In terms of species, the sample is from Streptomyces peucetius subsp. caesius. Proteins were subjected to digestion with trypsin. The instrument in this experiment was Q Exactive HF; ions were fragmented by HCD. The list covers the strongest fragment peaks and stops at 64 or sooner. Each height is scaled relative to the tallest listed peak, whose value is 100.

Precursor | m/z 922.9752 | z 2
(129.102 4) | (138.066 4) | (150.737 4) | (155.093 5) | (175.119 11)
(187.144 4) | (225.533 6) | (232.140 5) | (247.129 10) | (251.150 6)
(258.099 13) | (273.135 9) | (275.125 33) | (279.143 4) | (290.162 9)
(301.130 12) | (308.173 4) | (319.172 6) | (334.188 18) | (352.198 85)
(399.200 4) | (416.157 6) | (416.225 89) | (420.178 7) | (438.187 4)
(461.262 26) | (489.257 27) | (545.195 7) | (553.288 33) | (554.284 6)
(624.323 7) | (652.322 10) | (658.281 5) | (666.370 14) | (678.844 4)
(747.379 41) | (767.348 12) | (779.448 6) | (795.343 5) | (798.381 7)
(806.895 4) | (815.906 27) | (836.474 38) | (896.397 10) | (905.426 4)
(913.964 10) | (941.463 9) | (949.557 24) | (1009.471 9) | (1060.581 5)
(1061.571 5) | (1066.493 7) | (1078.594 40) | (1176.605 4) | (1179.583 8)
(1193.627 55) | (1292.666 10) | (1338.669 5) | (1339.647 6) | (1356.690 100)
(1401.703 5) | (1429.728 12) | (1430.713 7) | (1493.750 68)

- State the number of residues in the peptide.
  16 residues long.

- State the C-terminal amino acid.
  Arginine, R.

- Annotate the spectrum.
  y1+ = 175.119; y2+ = 232.140; y3+ = 319.172; y4+ = 416.225; y5+ = 553.288; y6+ = 666.370; y7+ = 779.448; y8+ = 836.474; y9+ = 949.557; y10+ = 1078.594; y11+ = 1193.627; y12+ = 1356.690; y12++ = 678.844; y13+ = 1493.750; y13++ = 747.379; y14++ = 815.906; b3+ = 352.198; b4+ = 489.257; b5+ = 652.322; b6+ = 767.348; b7+ = 896.397; b8+ = 1009.471; b9+ = 1066.493; b10+ = 1179.583; b11+ = 1292.666; b12+ = 1429.728; y4-NH3+ = 399.200; y10-H2O+ = 1060.581; y10-NH3+ = 1061.571; y11-NH3+ = 1176.605; y12-H2O+ = 1338.669; y12-NH3+ = 1339.647; y14-H2O++ = 806.895; b3-H2O+ = 334.188; a2+ = 187.144; a4+ = 461.262; a5+ = 624.323; precursor-H2O++ = 913.964; internal HH-CO = 247.129; internal LH = 251.150; internal HY-CO = 273.135; internal HH = 275.125; internal HY = 301.130; internal HYD = 416.157; internal HHY = 438.187; internal HYDE = 545.195

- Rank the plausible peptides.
  #1 TLHHYDEIGLLHPSGR (firm)

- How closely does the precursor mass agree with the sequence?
  Calculated m/z 922.9737 implies an error of +1.6 ppm.

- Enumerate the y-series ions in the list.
  y1, y2, y3, y4, y5, y6, y7, y8, y9, y10, y11, y12, y13 and y14.

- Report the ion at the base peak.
  The peak at m/z 1356.690 is the ion y12+, which here means the last 12 residues (YDEIGLLHPSGR), charge 1+.

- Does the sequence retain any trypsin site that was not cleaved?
  None were missed.